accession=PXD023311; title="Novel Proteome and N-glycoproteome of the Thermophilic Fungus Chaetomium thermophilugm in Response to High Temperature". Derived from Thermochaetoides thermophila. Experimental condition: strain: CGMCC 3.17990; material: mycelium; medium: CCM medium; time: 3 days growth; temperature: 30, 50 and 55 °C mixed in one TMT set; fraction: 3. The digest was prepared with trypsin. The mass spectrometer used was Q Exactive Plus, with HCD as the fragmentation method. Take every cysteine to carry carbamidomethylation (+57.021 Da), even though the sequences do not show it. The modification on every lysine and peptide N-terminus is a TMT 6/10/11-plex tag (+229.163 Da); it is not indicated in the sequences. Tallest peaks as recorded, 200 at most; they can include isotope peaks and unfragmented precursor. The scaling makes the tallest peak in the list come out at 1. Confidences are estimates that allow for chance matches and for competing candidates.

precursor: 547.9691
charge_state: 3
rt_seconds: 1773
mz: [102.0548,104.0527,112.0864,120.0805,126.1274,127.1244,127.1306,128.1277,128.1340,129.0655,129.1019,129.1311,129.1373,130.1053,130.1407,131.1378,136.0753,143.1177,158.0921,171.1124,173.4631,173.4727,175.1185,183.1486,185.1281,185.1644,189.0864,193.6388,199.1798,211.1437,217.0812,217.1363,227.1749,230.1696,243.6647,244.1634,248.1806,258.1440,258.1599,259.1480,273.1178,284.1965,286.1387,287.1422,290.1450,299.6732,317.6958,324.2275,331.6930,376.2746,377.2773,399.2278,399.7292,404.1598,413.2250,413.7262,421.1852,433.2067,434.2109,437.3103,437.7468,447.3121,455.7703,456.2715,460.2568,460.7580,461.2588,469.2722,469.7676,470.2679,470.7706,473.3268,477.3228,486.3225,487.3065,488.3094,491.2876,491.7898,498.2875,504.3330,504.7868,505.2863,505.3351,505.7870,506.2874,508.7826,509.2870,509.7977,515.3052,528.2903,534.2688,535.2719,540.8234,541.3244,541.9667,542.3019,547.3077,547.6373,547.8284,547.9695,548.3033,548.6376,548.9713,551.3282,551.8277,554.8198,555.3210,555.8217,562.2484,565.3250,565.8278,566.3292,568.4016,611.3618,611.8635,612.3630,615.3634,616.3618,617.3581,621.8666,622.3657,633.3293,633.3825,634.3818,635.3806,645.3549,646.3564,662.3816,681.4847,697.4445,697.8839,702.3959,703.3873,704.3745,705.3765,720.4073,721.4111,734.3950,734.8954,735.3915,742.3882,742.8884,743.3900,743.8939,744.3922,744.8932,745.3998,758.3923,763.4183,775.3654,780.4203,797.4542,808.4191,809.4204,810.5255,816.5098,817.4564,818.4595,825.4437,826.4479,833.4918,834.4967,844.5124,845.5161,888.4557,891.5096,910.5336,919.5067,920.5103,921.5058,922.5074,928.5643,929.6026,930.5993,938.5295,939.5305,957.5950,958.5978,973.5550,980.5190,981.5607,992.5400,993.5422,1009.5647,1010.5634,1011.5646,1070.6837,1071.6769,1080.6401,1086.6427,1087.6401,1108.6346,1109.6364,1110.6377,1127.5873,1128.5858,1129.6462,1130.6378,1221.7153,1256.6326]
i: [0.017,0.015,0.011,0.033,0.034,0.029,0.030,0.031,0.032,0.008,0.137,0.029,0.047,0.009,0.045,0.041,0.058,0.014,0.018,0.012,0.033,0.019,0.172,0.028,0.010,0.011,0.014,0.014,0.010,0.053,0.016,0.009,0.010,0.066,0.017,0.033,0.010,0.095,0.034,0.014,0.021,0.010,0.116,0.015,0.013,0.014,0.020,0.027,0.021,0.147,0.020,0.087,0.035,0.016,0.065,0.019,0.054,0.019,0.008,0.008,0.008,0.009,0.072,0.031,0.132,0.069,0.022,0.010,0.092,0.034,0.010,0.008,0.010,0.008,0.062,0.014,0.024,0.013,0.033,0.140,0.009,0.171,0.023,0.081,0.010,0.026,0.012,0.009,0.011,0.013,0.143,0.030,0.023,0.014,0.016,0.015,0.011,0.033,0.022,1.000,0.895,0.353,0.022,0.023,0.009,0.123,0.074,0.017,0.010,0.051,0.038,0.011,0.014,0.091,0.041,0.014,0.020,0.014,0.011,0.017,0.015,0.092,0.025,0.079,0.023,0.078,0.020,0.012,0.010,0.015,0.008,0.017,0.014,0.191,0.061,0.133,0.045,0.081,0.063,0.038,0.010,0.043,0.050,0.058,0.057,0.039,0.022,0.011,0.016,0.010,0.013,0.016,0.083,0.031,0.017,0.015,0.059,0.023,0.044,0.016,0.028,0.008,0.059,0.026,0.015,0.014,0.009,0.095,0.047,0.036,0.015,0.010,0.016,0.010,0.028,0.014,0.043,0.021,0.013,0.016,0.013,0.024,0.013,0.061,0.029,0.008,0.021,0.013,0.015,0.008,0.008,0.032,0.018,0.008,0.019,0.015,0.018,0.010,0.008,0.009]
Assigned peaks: 102.0548 is E immonium, 104.0527 is M immonium, 112.0864 is R-NH3 immonium, 120.0805 is F immonium, 126.1274 is reporter ion, 127.1244 is reporter ion, 127.1306 is reporter ion, 128.1277 is reporter ion, 128.1340 is reporter ion, 129.1311 is reporter ion, 129.1373 is reporter ion, 130.1407 is reporter ion, 131.1378 is reporter ion, 136.0753 is Y immonium, 143.1177 is int. AV-CO, 158.0921 is y1-NH3, 171.1124 is int. AV, 175.1185 is y1, 185.1281 is int. LA, 193.6388 is b1++, 230.1696 is cleaved tag, 258.1599 is b2++, 273.1178 is y2-NH3, 284.1965 is int. LAV, 290.1450 is y2, 331.6930 is b3++, 404.1598 is y3-NH3, 413.2250 is b4++, 413.7262 is b4++ iso1, 421.1852 is y3, 469.7676 is b5++, 470.2679 is b5++ iso1, 470.7706 is b5++ iso2, 498.2875 is b2-NH3, 505.2863 is b6++, 505.7870 is b6++ iso1, 506.2874 is b6++ iso2, 534.2688 is y4, 535.2719 is y4 iso1, 541.9667 is precursor-H2O+++, 542.3019 is precursor-H2O+++ iso1, 547.9695 is precursor+++, 548.3033 is precursor+++ iso1, 548.6376 is precursor+++ iso2, 548.9713 is precursor+++ iso3, 554.8198 is b7++, 555.3210 is b7++ iso1, 555.8217 is b7++ iso2, 611.3618 is b8++, 611.8635 is b8++ iso1, 612.3630 is b8++ iso2, 634.3818 is a3, 635.3806 is a3 iso1, 645.3549 is b3-NH3, 646.3564 is b3-NH3 iso1, 662.3816 is b3, 704.3745 is y6, 705.3765 is y6 iso1, 734.3950 is b10++, 734.8954 is b10++ iso1, 735.3915 is b10++ iso2, 797.4542 is a4, 808.4191 is b4-NH3, 809.4204 is b4-NH3 iso1, 817.4564 is y7, 818.4595 is y7 iso1, 825.4437 is b4, 826.4479 is b4 iso1, 910.5336 is a5, 938.5295 is b5, 939.5305 is b5 iso1, 980.5190 is y8, 992.5400 is b6-NH3, 993.5422 is b6-NH3 iso1, 1009.5647 is b6, 1010.5634 is b6 iso1, 1011.5646 is b6 iso2, 1080.6401 is a7, 1108.6346 is b7, 1109.6364 is b7 iso1, 1110.6377 is b7 iso2, 1127.5873 is y9, 1128.5858 is y9 iso1, 1221.7153 is b8, 1256.6326 is y10
Proposed sequence: REFYLAVLMDR 0.99
Mods: only the fixed ones | Precursor mass error: -3.4 ppm | Backbone bonds with an ion: 10 of 10 | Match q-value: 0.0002 | From protein: Succinate--CoA ligase [ADP-forming] subunit beta, mitochondrial (CTHT_0005390, G0RY46) | Protein's organism: Chaetomium thermophilum | Stretches of unproven order: none